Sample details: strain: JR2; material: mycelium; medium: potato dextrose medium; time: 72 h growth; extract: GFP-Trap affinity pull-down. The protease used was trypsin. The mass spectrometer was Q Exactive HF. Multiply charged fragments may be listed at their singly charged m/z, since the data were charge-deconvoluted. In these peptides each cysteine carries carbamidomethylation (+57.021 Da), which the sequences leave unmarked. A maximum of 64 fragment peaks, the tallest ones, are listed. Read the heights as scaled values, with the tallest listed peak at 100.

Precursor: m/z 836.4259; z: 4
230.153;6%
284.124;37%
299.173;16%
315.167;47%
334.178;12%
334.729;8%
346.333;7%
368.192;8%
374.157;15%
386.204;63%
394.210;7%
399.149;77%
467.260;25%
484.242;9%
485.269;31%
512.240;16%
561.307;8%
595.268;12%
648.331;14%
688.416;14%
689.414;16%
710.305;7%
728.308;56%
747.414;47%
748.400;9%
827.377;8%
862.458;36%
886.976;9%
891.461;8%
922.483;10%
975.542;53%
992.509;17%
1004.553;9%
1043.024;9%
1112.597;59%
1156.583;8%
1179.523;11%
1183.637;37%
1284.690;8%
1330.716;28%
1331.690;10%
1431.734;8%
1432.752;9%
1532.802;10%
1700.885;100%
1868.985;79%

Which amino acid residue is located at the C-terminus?
It is arginine (R).

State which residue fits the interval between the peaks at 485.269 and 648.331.
Here the gap is 163.062, a match for tyrosine (Y) with its residue mass of 163.063.

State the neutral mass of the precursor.
The m/z less the proton mass (1.00728), all multiplied by 4, is 3341.674 Da.

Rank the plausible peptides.
SVQAVYVPADDLTDPAPATTFAHLDATTVLSR
Match confidence: secure

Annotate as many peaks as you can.
internal PAD	284.124
b_3	315.167
b_4-18	368.192
b_4	386.204
internal PADD	399.149
b_5-18	467.260
b_5	485.269
b_6	648.331
b_7	747.414
y_8	862.458
y_9	975.542
y_19^2	992.509
y_20^2	1043.024
y_10	1112.597
y_11	1183.637
y_12	1330.716
y_13	1431.734
y_14	1532.802
y_16	1700.885
y_18	1868.985

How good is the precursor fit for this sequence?
By calculation the m/z is 836.4268, which means an error of -1.0 ppm.